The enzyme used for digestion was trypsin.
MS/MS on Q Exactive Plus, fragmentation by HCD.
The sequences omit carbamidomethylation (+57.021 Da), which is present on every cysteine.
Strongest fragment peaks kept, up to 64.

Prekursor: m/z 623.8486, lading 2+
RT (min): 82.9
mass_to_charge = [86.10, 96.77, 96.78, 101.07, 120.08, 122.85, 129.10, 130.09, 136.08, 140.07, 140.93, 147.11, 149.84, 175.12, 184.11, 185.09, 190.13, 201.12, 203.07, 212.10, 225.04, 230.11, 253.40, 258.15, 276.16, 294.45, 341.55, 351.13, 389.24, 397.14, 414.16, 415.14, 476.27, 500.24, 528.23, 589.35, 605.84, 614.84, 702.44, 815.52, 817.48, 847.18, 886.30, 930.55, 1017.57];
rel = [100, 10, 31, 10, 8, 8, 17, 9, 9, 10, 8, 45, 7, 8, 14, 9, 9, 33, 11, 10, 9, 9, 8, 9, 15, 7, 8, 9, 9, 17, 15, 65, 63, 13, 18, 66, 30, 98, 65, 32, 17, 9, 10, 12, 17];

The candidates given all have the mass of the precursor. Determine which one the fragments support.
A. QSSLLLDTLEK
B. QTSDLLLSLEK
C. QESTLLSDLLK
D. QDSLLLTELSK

The answer is B, QTSDLLLSLEK.

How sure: 99%
Fragment matches:
86.10  imm(L/I)
101.07  a1
129.10  y1-18
130.09  y1-17
147.11  y1
201.12  LS internal
203.07  SD internal
212.10  b2-18
230.11  b2
258.15  y2-18
276.16  y2
389.24  y3
414.16  b4-18
415.14  b4-17
476.27  y4
528.23  b5-17
589.35  y5
614.84  p-18^2
702.44  y6
815.52  y7
930.55  y8
1017.57  y9